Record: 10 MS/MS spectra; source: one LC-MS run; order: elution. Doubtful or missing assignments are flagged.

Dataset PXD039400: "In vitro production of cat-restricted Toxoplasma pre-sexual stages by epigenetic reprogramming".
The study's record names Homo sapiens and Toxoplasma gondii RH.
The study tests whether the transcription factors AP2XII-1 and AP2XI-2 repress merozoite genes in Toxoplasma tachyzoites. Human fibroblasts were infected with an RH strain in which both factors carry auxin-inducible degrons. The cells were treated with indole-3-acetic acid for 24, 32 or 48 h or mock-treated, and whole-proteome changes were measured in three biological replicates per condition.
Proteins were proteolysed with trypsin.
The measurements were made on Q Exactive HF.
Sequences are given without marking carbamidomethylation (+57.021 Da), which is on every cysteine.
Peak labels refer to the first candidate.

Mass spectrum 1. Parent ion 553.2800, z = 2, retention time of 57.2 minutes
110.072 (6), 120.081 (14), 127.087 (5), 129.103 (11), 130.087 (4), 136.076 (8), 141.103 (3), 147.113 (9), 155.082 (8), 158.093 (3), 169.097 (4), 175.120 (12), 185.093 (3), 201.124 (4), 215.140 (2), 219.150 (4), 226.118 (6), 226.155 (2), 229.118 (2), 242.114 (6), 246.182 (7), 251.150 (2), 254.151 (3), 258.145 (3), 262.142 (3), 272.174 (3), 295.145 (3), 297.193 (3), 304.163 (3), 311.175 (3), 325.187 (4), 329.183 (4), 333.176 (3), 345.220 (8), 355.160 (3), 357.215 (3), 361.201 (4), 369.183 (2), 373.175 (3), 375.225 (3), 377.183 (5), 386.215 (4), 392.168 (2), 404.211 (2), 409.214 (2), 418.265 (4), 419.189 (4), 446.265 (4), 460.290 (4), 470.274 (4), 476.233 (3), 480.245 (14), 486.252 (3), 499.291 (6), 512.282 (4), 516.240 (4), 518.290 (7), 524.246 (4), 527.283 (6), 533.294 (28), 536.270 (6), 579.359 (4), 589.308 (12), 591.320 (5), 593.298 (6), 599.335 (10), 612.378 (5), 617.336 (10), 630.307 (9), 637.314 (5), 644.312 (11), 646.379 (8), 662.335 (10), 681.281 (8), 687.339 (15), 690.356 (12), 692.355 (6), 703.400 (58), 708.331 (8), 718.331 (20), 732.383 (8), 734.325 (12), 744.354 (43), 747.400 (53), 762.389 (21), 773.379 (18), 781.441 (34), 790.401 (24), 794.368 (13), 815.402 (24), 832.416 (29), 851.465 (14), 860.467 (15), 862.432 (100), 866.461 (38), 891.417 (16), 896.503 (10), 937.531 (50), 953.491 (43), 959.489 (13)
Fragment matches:
120.081	immonium F
129.103	y(1)-H2O
130.087	y(1)-NH3
147.113	y(1)
215.140	b(2)
258.145	y(2)-H2O
333.176	y(3)
404.211	y(4)
516.240	y(5)-NH3
630.307	y(6)
687.339	y(7)
744.354	y(8)
773.379	b(8)
891.417	y(9)
Best match: LTFGGPEAGEK
Est. probability: 0.90
Chemical formula: C49H76N12O17 | Theoretical neutral mass: 1104.5451 Da | Explained intensity: 14% | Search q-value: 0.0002
Likely also present: APGVTTAYVVK, charge 2, m/z 553.32; its peaks: b(2) 169.097, b(3) 226.118, y(2) 246.182, b(4) 325.187, b(6) 527.283, y(7) 781.441, y(9) 937.531

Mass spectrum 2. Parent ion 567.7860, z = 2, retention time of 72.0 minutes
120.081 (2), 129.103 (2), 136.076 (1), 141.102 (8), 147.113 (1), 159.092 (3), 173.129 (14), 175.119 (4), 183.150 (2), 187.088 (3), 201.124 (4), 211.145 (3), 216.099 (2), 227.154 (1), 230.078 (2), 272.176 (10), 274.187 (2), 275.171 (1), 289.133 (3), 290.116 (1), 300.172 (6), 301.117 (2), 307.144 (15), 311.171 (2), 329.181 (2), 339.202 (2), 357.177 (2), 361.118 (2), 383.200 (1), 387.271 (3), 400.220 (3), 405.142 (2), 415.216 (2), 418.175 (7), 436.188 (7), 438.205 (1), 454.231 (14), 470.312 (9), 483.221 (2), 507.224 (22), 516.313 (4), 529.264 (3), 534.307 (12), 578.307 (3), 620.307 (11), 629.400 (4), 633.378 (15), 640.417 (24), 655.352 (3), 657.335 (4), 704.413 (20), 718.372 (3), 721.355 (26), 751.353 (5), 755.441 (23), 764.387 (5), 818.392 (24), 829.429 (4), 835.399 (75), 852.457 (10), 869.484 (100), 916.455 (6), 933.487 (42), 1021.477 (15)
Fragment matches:
129.103	y(1)-H2O
147.113	y(1)
159.092	immonium W
272.176	a(2)
289.133	y(2)-H2O
290.116	y(2)-NH3
300.172	b(2)
307.144	y(2)
311.171	int(NTL-H2O)
329.181	int(NTL)
361.118	int(AEC)
400.220	int(NTLA)
415.216	int(TLAE)
418.175	y(3)-H2O
436.188	y(3)
507.224	y(4)
620.307	y(5)
721.355	y(6)
835.399	y(7)
1021.477	y(8)
Best match: LWNTLAECK
Est. probability: 0.99
Chemical formula: C50H79N13O15S | Theoretical neutral mass: 1133.5539 Da | Explained intensity: 35% | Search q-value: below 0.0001

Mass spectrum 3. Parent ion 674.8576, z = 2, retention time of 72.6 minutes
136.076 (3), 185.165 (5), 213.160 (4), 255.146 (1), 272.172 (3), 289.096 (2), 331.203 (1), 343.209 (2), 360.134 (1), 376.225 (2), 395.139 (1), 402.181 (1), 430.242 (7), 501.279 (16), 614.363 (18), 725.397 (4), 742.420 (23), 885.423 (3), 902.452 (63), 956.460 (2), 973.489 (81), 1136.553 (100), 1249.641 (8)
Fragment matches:
136.076	immonium Y
185.165	a(2)
213.160	b(2)
255.146	y(2)-NH3
272.172	y(2)
289.096	int(CQ)
343.209	y(3)
360.134	int(ACQ)
376.225	b(3)
395.139	int(YAC)
402.181	int(CQL)
430.242	y(4)
501.279	y(5)
614.363	y(6)
725.397	y(7)-NH3
742.420	y(7)
885.423	y(8)-NH3
902.452	y(8)
956.460	y(9)-NH3
973.489	y(9)
1136.553	y(10)
1249.641	y(11)
Best match: VLYACQLASAPR
Est. probability: 0.99
Chemical formula: C59H97N17O17S | Theoretical neutral mass: 1347.6969 Da | Explained intensity: 100% | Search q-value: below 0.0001

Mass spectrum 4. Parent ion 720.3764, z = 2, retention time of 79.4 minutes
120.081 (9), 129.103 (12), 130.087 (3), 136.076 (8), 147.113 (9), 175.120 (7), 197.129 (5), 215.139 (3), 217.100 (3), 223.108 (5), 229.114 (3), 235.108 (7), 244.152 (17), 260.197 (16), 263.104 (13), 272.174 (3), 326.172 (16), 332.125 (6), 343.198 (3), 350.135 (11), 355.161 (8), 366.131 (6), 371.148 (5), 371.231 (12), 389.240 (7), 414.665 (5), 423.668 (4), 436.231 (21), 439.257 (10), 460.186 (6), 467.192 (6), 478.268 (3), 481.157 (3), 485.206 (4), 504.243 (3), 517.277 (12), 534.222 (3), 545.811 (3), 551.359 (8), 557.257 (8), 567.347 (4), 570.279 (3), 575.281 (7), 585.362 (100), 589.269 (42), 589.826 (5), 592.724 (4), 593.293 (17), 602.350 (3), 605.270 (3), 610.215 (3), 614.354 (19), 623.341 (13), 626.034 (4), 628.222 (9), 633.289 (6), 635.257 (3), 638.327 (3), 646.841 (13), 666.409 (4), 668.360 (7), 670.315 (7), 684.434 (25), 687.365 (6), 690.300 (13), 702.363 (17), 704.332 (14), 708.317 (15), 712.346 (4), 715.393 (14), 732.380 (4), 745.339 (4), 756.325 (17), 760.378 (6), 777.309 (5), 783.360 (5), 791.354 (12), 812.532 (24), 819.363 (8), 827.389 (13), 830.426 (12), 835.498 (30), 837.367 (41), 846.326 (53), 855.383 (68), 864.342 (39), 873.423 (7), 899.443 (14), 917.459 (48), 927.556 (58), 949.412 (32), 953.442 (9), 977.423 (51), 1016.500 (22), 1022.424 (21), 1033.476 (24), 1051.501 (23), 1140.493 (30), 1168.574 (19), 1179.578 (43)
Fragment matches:
120.081	immonium F
129.103	y(1)-H2O
130.087	y(1)-NH3
136.076	immonium Y
147.113	y(1)
235.108	a(2)
260.197	y(2)
263.104	b(2)
326.172	int(PVE)
332.125	b(3)-H2O
343.198	int(DKV)
350.135	b(3)
366.131	int(DSY)
371.231	y(3)-H2O
389.240	y(3)
439.257	int(PVEL)
481.157	int(DSYD)
545.811	y(9)²⁺
567.347	y(5)-H2O
585.362	y(5)
610.215	b(5)-H2O
628.222	b(5)
638.327	b(11)-H2O²⁺
646.841	y(11)²⁺
684.434	y(6)
756.325	b(6)
812.532	y(7)
827.389	a(7)
837.367	b(7)-H2O
855.383	b(7)
927.556	y(8)
1051.501	b(9)
Best match: FDSYDKVPVELK
Est. probability: 0.99
Chemical formula: C67H102N14O21 | Theoretical neutral mass: 1438.7344 Da | Explained intensity: 39% | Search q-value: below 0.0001

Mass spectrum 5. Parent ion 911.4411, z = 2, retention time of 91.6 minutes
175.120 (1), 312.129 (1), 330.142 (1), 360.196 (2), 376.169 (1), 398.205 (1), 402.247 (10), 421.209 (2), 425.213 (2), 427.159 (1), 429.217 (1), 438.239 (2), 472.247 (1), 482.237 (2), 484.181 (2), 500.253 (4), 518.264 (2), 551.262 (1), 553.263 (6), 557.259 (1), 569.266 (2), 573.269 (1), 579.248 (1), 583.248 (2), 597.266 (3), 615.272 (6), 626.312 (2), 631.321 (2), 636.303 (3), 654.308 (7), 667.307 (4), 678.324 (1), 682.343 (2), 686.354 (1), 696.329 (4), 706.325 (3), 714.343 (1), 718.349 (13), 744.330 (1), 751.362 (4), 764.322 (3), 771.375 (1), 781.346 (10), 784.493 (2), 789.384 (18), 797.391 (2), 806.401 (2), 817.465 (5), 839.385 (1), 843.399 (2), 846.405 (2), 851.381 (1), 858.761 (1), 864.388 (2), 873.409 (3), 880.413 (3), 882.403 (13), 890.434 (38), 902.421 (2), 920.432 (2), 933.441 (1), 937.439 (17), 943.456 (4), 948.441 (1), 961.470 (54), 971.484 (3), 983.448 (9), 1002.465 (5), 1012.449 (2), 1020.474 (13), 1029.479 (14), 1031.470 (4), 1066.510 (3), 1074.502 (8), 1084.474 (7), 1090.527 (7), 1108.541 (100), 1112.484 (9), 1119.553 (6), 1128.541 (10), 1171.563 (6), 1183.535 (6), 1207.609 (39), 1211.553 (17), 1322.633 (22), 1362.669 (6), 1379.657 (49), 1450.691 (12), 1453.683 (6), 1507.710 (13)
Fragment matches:
175.120	y(1)
402.247	y(4)
425.213	b(6)-H2O
482.237	b(7)-H2O
500.253	b(7)
597.266	b(8)-H2O
615.272	b(8)
631.321	y(6)
696.329	b(9)-H2O
714.343	b(9)
718.349	y(7)
771.375	y(8)-H2O
789.384	y(8)
843.399	b(10)-H2O
873.409	y(9)-NH3
890.434	y(9)
943.456	y(10)-H2O
961.470	y(10)
1090.527	y(11)-H2O
1108.541	y(11)
1207.609	y(12)
1322.633	y(13)
1379.657	y(14)
1450.691	y(15)
1507.710	y(16)
Best match: LGGSGAGDVFATASNDGGIR
Est. probability: 0.99
Chemical formula: C75H120N24O29 | Theoretical neutral mass: 1820.8653 Da | Explained intensity: 61% | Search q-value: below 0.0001
Likely also present: VIM[Oxidation]SAPPKDDTPMFVM[Oxidation]GVNNDQYK, charge 3, m/z 910.43; its peaks: b(3) 360.196, y(3) 438.239, b(5) 518.264, y(4) 553.263, y(5) 667.307, y(6) 781.346, y(7) 880.413, y(8) 937.439, y(9) 1084.474, b(11) 1171.563, y(10) 1183.535

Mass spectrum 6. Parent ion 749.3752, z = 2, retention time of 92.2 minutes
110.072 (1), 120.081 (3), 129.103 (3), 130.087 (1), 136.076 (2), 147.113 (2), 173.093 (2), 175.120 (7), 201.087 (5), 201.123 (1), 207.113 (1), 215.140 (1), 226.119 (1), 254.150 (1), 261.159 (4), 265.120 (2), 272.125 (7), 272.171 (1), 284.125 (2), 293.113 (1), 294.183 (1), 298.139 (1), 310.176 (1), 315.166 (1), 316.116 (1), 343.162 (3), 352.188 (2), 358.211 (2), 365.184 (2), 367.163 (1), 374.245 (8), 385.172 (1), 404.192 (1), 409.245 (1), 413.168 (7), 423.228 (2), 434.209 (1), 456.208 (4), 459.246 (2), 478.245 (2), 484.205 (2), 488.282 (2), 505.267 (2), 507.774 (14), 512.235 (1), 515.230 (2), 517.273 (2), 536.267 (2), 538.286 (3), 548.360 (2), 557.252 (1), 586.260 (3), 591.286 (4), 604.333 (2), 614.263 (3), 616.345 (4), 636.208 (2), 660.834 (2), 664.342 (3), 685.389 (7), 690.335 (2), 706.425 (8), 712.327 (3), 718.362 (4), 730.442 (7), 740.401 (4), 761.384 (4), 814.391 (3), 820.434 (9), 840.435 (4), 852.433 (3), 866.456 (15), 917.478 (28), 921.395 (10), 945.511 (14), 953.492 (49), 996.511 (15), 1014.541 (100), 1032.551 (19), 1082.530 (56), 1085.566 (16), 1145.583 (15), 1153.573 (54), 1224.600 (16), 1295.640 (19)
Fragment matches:
120.081	immonium F
175.120	y(1)
254.150	int(PGV)
284.125	b(3)
298.139	int(EAP)
316.116	int(DEA)
385.172	a(4)
404.192	y(4)
413.168	b(4)
456.208	a(5)
459.246	y(9)²⁺
484.205	b(5)
507.774	y(10)²⁺
517.273	y(5)
664.342	y(6)
820.434	y(8)
917.478	y(9)
1014.541	y(10)
1085.566	y(11)
Best match: APDEAPPGVFLGGDR
Est. probability: 0.99
Chemical formula: C66H100N18O22 | Theoretical neutral mass: 1496.7260 Da | Explained intensity: 33% | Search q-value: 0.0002
Likely also present: AEAAAESCSAFILR, charge 2, m/z 748.36; its peaks: b(2) 201.087, b(3) 272.125, b(4) 343.162, y(4) 548.360, y(6) 706.425, y(7) 866.456, y(8) 953.492, y(9) 1082.530, y(10) 1153.573, y(11) 1224.600, y(12) 1295.640

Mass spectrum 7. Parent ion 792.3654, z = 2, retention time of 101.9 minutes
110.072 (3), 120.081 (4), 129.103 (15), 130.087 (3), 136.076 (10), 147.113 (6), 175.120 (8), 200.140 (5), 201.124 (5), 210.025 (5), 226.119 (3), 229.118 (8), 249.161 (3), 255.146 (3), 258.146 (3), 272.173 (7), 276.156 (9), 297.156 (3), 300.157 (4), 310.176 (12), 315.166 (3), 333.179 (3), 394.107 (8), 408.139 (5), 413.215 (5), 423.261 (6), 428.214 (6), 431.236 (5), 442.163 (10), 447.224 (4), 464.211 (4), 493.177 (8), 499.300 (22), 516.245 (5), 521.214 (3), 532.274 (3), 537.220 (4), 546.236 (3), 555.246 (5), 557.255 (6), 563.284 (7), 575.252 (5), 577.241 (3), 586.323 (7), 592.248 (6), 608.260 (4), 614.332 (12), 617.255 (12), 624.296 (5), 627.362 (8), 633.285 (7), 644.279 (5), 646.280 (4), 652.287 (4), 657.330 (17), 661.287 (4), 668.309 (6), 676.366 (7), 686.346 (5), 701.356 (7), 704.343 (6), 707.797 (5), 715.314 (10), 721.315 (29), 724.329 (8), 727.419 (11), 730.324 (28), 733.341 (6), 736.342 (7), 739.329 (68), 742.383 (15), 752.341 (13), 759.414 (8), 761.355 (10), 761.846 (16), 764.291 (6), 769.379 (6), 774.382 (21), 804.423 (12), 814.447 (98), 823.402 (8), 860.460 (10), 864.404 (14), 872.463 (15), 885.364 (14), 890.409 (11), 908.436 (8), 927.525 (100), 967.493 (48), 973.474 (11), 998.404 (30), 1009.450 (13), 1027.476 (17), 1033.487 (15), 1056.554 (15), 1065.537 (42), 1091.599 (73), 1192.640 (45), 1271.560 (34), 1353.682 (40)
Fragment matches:
129.103	y(1)-H2O
130.087	y(1)-NH3
136.076	immonium Y
147.113	y(1)
310.176	y(2)
423.261	y(3)
428.214	b(4)
557.255	b(5)
586.323	y(4)
701.356	y(5)
864.404	y(6)
998.404	b(8)
1027.476	y(7)
1271.560	y(9)
Best match: [Acetyl]-AAKDEYYDYLYK
Est. probability: 0.80
Runners-up: AAK[Acetyl]DEYYDYLYK (0.10)
The peaks do not settle the modification site.

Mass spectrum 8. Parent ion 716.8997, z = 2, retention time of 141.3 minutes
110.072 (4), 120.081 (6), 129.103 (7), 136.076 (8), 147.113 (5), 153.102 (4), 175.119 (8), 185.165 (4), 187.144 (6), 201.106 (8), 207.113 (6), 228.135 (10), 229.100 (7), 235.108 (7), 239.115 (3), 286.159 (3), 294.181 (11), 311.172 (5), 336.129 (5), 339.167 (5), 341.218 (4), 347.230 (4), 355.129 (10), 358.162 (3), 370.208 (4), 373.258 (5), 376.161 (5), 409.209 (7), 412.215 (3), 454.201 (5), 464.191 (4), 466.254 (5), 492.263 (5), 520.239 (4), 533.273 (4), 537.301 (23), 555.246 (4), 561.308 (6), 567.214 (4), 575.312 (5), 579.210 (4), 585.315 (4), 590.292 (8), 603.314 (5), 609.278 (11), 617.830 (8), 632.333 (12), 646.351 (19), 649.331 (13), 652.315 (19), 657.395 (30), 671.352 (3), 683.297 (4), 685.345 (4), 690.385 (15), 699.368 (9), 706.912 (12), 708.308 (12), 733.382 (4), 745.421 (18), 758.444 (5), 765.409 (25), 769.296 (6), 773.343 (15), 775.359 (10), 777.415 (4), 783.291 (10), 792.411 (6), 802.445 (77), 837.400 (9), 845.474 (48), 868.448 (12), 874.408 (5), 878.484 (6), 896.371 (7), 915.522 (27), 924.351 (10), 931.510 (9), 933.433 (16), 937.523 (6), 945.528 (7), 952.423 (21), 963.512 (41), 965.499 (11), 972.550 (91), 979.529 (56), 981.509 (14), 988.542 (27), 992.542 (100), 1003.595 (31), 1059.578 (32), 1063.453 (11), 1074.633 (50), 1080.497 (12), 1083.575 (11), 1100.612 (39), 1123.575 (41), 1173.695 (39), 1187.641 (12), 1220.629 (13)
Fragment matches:
120.081	immonium F
129.103	y(1)-H2O
147.113	y(1)
185.165	a(2)
347.230	y(3)
657.395	y(6)
758.444	y(7)
845.474	y(8)
992.542	y(9)
1123.575	y(10)
1220.629	y(11)
Best match: IVPMFSTPNVTVK
Est. probability: 0.99
Chemical formula: C66H109N15O18S | Theoretical neutral mass: 1431.7796 Da | Explained intensity: 18% | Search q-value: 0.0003

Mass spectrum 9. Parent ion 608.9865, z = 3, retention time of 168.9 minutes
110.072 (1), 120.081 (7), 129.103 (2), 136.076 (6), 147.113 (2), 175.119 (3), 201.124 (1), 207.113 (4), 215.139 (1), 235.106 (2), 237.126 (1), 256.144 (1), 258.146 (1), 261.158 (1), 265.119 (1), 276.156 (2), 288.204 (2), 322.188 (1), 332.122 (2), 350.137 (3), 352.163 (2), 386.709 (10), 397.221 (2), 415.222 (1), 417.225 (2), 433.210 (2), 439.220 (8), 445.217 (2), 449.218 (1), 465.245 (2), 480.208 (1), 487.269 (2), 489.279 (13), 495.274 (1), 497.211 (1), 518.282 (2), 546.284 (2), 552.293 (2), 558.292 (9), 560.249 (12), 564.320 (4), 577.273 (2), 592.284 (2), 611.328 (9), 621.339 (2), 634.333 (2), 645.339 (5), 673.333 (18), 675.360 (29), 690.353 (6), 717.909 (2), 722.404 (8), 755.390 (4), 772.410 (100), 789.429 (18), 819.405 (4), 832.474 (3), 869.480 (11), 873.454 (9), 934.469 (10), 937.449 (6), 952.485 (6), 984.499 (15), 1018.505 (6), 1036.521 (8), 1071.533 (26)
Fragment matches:
110.072	immonium H
136.076	immonium Y
175.119	y(1)
265.119	int(YT)
288.204	y(2)
352.163	int(HVD)
386.709	y(6)²⁺
445.217	b(4)-NH3
449.218	int(PHVD)
465.245	int(HVDI)
489.279	y(4)
560.249	b(5)-NH3
577.273	b(5)
673.333	b(6)-NH3
675.360	y(5)
690.353	b(6)
755.390	y(6)-NH3
772.410	y(6)
789.429	b(7)
873.454	y(7)
934.469	b(8)-H2O
952.485	b(8)
1018.505	y(8)-H2O
1036.521	y(8)
Best match: QPHVDIVYTPWSNLR
Est. probability: 0.99
Chemical formula: C84H125N23O23 | Theoretical neutral mass: 1823.9319 Da | Explained intensity: 62% | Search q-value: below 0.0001

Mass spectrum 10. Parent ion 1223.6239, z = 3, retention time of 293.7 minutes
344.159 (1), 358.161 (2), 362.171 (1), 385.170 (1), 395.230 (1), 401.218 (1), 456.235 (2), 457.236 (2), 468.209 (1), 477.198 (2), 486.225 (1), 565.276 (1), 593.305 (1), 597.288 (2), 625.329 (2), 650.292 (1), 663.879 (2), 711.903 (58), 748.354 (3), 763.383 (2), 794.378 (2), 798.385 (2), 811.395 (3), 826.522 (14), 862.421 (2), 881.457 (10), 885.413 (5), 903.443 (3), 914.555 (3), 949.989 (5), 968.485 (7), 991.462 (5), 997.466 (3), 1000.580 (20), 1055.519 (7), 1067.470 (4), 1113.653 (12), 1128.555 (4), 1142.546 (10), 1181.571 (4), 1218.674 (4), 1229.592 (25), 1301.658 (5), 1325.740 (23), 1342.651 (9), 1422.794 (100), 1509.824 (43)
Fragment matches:
385.170	int(PASE)
401.218	b(3)
597.288	int(PPDISS)
711.903	y(14)²⁺
798.385	b(7)-H2O
826.522	y(8)
885.413	b(8)-H2O
1000.580	y(10)
1113.653	y(11)
1181.571	b(11)-H2O
1325.740	y(13)
1422.794	y(14)
1509.824	y(15)
Best match: TLWTQGESPQAVAASPASETFSPPDISSPLATVLGR
Est. probability: 0.60